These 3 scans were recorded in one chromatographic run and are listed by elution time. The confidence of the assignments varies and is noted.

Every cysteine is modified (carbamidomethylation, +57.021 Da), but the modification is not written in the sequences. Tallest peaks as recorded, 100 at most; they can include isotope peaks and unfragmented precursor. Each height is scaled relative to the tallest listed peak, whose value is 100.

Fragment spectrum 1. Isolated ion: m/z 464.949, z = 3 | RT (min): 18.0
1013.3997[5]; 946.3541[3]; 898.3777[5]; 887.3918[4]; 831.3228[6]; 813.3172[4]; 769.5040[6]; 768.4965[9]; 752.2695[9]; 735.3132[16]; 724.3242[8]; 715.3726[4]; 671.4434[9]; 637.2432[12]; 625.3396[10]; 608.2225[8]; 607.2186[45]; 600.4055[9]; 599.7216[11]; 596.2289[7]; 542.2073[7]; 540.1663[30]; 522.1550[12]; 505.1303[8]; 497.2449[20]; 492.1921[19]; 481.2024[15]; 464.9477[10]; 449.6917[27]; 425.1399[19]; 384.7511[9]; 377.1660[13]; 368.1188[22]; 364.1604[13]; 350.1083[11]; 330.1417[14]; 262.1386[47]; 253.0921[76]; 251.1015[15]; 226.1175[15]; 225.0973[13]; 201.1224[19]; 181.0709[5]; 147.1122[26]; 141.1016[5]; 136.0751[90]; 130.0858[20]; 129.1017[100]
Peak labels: 147.1122 is y1 | 600.4055 is y6 | 671.4434 is y7 | 768.4965 is y8 | 384.7511 is y8++ | 497.2449 is b5 | 625.3396 is b6 | 129.1017 is y1-H2O | 130.0858 is y1-NH3 | 464.9477 is precursor+++ | 769.5040 is y8 iso1
Potential peptides:
#1 GRPADKPALLGAVK [0.90]
Order not fixed by the main ion series: G1-D5, L9-V13

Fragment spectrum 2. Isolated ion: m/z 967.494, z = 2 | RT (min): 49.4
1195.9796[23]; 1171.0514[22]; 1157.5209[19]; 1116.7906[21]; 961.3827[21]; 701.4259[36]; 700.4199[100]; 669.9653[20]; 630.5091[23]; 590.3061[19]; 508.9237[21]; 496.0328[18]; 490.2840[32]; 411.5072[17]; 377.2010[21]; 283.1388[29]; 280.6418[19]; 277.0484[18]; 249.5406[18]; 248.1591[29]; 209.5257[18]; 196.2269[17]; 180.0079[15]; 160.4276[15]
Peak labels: 248.1591 is y2 | 377.2010 is y3 | 490.2840 is y4 | 700.4199 is y6 | 701.4259 is y6 iso1
Potential peptides:
#1 LSDELGGGSM[Oxidation]TGLPIIETK [0.60]

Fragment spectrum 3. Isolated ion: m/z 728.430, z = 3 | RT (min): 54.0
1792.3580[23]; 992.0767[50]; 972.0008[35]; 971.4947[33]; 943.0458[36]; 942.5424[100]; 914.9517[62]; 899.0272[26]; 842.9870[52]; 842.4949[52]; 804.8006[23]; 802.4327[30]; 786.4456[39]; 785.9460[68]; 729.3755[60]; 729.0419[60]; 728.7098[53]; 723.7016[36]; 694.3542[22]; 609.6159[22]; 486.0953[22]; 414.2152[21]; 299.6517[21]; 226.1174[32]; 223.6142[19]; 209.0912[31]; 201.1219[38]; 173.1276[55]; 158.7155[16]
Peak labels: 785.9460 is y15++ | 899.0272 is y17++ | 942.5424 is y18++ | 992.0767 is y19++ | 201.1219 is b2 | 173.1276 is a2 | 786.4456 is y15++ iso1 | 943.0458 is y18++ iso1
Potential peptides:
#1 SLVSLIGAESLKDKLGLVANR [0.90]
Order not fixed by the main ion series: S1-L2, G7-R21

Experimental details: Sample source (organism): Mycolicibacterium smegmatis. Conditions of this sample: material: cells; genotype: wild type (untagged); time: stationary phase (24 h); medium: Middlebrook 7H9 with 0.2% glycerol and 0.05% Tween 80; extract: anti-FLAG immunoprecipitation eluate. Peptides were produced with trypsin as the protease. Instrument used: Orbitrap Fusion Lumos. Fragmentation used: HCD.